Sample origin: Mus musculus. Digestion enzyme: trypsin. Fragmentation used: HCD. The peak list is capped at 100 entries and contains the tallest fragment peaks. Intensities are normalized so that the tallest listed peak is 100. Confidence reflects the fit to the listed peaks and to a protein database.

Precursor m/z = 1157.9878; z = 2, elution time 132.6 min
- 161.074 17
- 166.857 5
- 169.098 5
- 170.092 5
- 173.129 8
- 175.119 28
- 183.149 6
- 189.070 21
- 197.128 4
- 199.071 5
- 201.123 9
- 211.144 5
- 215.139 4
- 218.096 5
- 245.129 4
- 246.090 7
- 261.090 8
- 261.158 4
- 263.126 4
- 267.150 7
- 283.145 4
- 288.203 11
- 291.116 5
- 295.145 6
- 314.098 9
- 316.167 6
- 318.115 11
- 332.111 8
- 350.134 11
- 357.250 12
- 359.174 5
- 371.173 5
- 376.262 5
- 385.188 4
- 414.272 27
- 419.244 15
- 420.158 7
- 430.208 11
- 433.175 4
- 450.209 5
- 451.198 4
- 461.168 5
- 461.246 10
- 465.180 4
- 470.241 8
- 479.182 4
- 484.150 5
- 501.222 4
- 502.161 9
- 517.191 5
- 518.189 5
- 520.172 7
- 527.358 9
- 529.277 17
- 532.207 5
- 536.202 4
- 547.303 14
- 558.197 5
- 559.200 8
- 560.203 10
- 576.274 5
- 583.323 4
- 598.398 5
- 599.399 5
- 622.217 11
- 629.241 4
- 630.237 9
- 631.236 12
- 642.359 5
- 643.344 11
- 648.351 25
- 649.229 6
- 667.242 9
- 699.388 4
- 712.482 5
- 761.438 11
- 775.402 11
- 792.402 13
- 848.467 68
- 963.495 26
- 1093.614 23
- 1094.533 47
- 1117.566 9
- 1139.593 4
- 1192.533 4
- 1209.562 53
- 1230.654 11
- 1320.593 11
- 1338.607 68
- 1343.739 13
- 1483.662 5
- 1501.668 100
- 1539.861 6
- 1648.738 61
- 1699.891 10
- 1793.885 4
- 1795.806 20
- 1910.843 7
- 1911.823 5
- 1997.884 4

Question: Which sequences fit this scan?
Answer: GMESDFFYEDMDSLTQMLR (prob. 0.99)

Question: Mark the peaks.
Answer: 161.07: a2, 173.13: int(SL-CO), 175.12: y1, 189.07: b2, 197.13: int(LT-H2O), 201.12: int(SL), 215.14: int(LT), 261.09: int(ME), 267.15: int(FF-CO), 288.20: y2, 295.15: int(FF), 314.10: int(ESD-H2O), 318.12: b3, 332.11: int(ESD), 350.13: int(SDF), 419.24: y3, 479.18: int(ESDF), 502.16: b5-H2O, 520.17: b5, 547.30: y4, 648.35: y5, 649.23: b6-H2O, 667.24: b6, 761.44: y6, 848.47: y7, 963.50: y8, 1094.53: y9, 1192.53: y10-NH3, 1209.56: y10, 1320.59: y11-H2O, 1338.61: y11, 1483.66: y12-H2O, 1501.67: y12, 1648.74: y13, 1795.81: y14, 1910.84: y15